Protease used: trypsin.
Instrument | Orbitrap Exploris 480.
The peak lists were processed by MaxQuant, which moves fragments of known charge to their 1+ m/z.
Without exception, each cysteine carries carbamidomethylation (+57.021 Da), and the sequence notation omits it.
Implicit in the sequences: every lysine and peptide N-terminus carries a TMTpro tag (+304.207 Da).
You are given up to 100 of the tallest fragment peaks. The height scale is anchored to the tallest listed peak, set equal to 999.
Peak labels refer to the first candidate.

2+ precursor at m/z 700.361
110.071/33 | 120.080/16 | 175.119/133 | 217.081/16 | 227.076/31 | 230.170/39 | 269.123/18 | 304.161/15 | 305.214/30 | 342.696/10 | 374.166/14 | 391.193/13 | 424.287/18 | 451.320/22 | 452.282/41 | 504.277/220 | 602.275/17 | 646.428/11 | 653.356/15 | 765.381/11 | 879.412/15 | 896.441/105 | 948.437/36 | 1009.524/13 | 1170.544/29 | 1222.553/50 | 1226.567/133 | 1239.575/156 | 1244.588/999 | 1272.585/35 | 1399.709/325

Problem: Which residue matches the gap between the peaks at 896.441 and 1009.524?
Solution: The observed gap, 113.083, agrees with the residue mass of leucine or isoleucine (L/I), 113.084.

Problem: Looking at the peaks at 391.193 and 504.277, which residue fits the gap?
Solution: The difference is 113.084, which corresponds to leucine or isoleucine (L/I), residue mass 113.084.

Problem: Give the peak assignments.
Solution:
120.080,immonium F
175.119,y1
304.161,y2
305.214,cleaved tag
374.166,y3-NH3
391.193,y3
424.287,a1
452.282,b1
504.277,y4
602.275,y5-NH3
653.356,b3
879.412,b5-NH3
896.441,b5
948.437,y8
1009.524,b6
1399.709,parent

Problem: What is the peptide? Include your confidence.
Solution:
* FSNQDLSER: 99%

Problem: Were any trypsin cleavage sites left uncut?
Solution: None were missed.

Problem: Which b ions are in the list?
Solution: b1, b3, b5 and b6.